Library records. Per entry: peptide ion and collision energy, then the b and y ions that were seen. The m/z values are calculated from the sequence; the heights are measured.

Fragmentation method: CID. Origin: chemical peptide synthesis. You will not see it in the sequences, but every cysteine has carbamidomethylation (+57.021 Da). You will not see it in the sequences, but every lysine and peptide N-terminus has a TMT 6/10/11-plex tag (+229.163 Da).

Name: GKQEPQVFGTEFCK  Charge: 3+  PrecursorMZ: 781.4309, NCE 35
563.835 Th, 100 b6++
613.369 Th, 73 b7++
451.279 Th, 57 b4++
686.903 Th, 56 b8++
970.487 Th, 50 y6
830.459 Th, 49 b11++
1117.555 Th, 43 y7
683.375 Th, 42 y3
715.414 Th, 33 b9++
536.306 Th, 25 y2
901.551 Th, 21 b4
812.417 Th, 20 y4
672.845 Th, 17 y9++
1441.735 Th, 17 y10
913.465 Th, 16 y5
376.276 Th, 13 y1
765.938 Th, 12 b10++
903.993 Th, 12 b12++
721.371 Th, 9 y10++
984.008 Th, 9 b13++
1216.623 Th, 9 y8
1225.730 Th, 9 b7
499.805 Th, 8 b5++
386.758 Th, 5 b3++
772.508 Th, 5 b3
1126.662 Th, 5 b6
559.281 Th, 4 y7++
644.450 Th, 3 b2
1372.799 Th, 3 b8
322.728 Th, 2 b2++
342.191 Th, 2 y3++
485.747 Th, 1 y6++
1028.551 Th, 1 y13++
1344.682 Th, 1 y9

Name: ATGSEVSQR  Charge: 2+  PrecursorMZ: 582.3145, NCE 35
675.351 Th, 100 b5
489.278 Th, 67 y4
774.419 Th, 55 b6
863.422 Th, 44 y8
861.452 Th, 25 b7
989.510 Th, 23 b8
762.374 Th, 20 y7
301.207 Th, 17 b1
546.308 Th, 15 b4
402.255 Th, 10 b2
459.276 Th, 8 b3
175.119 Th, 7 y1
390.210 Th, 6 y3
705.353 Th, 5 y6
618.321 Th, 4 y5
303.178 Th, 3 y2
353.180 Th, 2 y6++

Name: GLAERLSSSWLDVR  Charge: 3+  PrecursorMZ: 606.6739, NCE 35
772.917 Th, 100 b12++
274.187 Th, 18 y2
822.451 Th, 2 b13++
658.862 Th, 1 b10++
715.404 Th, 1 b11++
775.410 Th, 1 y6

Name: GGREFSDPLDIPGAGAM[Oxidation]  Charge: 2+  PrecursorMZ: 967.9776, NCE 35
978.484 Th, 100 b7
1303.648 Th, 93 b10
1416.732 Th, 52 b11
519.223 Th, 46 y6
632.307 Th, 46 y7
957.471 Th, 24 y10
652.328 Th, 20 b10++
885.455 Th, 20 b16++
821.425 Th, 13 b14++
860.418 Th, 13 y9
849.936 Th, 10 b15++
708.870 Th, 8 b11++
863.457 Th, 6 b6
1188.621 Th, 6 b9
785.907 Th, 4 b13++
1641.843 Th, 3 b14
422.170 Th, 2 y5
500.314 Th, 2 b3
629.357 Th, 2 b4
776.425 Th, 2 b5
796.375 Th, 2 y15++
824.885 Th, 2 y16++
1072.498 Th, 2 y11
365.149 Th, 1 y4
594.814 Th, 1 b9++
747.334 Th, 1 y8
1570.806 Th, 1 b13

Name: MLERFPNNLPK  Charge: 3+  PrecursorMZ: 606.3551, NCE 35
473.328 Th, 100 y2
474.295 Th, 33 b2
728.927 Th, 29 y10++
672.385 Th, 24 y9++
380.223 Th, 22 b4++
616.326 Th, 21 b8++
376.276 Th, 17 y1
586.413 Th, 14 y3
559.305 Th, 11 b7++
911.551 Th, 11 y6
361.211 Th, 10 b1
700.456 Th, 6 y4
721.395 Th, 6 b10++
814.498 Th, 5 y5
1344.730 Th, 5 b9
453.757 Th, 4 b5++
1058.620 Th, 4 y7
456.279 Th, 3 y6++
759.438 Th, 3 b4
502.283 Th, 2 b6++
607.864 Th, 2 y8++
906.507 Th, 2 b5
1214.721 Th, 2 y8
1231.646 Th, 2 b8
188.642 Th, 1 y1++
529.813 Th, 1 y7++

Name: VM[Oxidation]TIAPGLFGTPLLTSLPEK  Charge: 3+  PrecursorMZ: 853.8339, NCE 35
602.371 Th, 100 y3
761.443 Th, 17 b5
715.455 Th, 15 y4
1333.739 Th, 15 b11
802.487 Th, 12 y5
376.276 Th, 10 y1
822.992 Th, 10 y13++
903.535 Th, 9 y6
690.406 Th, 7 b4
1175.670 Th, 7 b9
1028.601 Th, 6 b8
613.882 Th, 5 y9++
766.450 Th, 5 y12++
1226.756 Th, 4 y9
900.029 Th, 3 y15++
915.517 Th, 3 b7
1016.619 Th, 3 y7
505.318 Th, 2 y2
692.916 Th, 2 y11++
935.548 Th, 2 y16++
1042.614 Th, 2 y18++
1116.132 Th, 2 y19++
577.322 Th, 1 b3
664.405 Th, 1 y10++
992.090 Th, 1 y17++
1232.691 Th, 1 b10

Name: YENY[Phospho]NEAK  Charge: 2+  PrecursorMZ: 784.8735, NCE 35
447.313 Th, 100 y2
1122.434 Th, 99 b6
1047.471 Th, 95 y6
522.276 Th, 92 b2
376.276 Th, 78 y1
1193.471 Th, 67 b7
393.234 Th, 56 b1
690.398 Th, 36 y4
636.319 Th, 32 b3
993.392 Th, 31 b5
576.355 Th, 26 y3
933.428 Th, 25 y5
879.349 Th, 23 b4
1176.514 Th, 12 y7
345.703 Th, 3 y4++
524.239 Th, 3 y6++
588.760 Th, 3 y7++
467.218 Th, 1 y5++

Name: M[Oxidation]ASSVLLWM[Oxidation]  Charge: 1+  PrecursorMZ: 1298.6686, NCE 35
947.543 Th, 100 b7
1133.623 Th, 67 b8
834.459 Th, 48 b6
721.375 Th, 21 b5
622.307 Th, 6 b4
535.275 Th, 3 b3
448.243 Th, 1 b2

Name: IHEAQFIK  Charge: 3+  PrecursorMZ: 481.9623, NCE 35
404.729 Th, 100 b5++
376.276 Th, 40 y1
489.360 Th, 30 y2
636.428 Th, 30 y3
340.700 Th, 17 b4++
534.806 Th, 14 b7++
680.393 Th, 14 b4
305.182 Th, 9 b3++
382.747 Th, 4 y4++
609.356 Th, 4 b3
764.487 Th, 4 y4
808.451 Th, 4 b5
343.254 Th, 3 b1
318.718 Th, 2 y3++
240.660 Th, 1 b2++
245.184 Th, 1 y2++
418.266 Th, 1 y5++

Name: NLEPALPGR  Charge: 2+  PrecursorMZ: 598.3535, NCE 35
610.367 Th, 100 y6
586.340 Th, 83 b3
867.514 Th, 47 b6
754.430 Th, 24 b5
344.213 Th, 19 b1
457.297 Th, 19 b2
852.494 Th, 19 y8
739.410 Th, 16 y7
329.193 Th, 15 y3
1021.588 Th, 7 b8
442.277 Th, 5 y4
175.119 Th, 2 y1
513.314 Th, 2 y5
683.393 Th, 2 b4